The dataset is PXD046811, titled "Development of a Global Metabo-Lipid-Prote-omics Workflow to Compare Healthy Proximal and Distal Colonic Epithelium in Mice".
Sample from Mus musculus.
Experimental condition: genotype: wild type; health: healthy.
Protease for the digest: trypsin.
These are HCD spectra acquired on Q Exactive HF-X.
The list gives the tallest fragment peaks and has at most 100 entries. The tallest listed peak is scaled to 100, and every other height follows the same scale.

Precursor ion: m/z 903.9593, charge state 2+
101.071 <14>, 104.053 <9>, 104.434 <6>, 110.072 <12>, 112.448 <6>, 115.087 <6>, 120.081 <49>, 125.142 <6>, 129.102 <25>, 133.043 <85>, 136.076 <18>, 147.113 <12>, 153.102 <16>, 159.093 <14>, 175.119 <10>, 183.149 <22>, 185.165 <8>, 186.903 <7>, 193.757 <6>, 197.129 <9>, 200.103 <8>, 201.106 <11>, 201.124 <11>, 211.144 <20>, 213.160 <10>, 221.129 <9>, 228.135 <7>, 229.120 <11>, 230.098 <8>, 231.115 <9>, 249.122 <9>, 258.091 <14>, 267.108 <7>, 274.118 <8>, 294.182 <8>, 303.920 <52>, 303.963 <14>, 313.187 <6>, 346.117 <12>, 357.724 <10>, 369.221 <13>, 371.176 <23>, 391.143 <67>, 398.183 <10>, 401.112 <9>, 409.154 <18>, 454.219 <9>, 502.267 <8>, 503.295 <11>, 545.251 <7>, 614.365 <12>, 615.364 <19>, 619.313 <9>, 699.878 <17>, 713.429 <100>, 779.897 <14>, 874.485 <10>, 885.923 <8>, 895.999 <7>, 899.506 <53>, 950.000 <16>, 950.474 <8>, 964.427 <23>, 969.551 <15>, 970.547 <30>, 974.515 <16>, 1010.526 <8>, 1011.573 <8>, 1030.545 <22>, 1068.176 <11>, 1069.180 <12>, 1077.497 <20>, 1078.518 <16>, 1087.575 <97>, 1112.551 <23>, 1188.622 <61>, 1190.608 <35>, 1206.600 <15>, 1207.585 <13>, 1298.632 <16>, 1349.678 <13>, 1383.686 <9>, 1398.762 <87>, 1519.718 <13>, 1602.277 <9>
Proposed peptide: FTC[Carbamidomethyl]PLTGMWPINTLR
Estimated confidence: 99%
Runners-up: none in contention
Mods: carbamidomethylation on C3 | Formula: C82H127N21O21S2 | Theoretical neutral mass: 1805.8957 Da | Bonds covered: 10 of 14 | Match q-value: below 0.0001 | Stretches of unproven order: F1-T2, P4-L5, P10-I11, N12-T13
Fragment annotation: y1 175.119, y4 503.295, y6 713.429, y7 899.506, y8 1030.545, y9 1087.575, y10 1188.622, y12 1398.762, y12++ 699.878, y13++ 779.897, b2 249.122, b3 409.154, b13 1519.718, b2-H2O 231.115, b3-H2O 391.143, a2 221.129, internal PL-CO 183.149, internal PL 211.144, internal IN 228.135, internal C[Carbamidomethyl]P 258.091, internal C[Carbamidomethyl]PL 371.176, immonium M 104.053, immonium F 120.081, immonium C(cam) 133.043, immonium W 159.093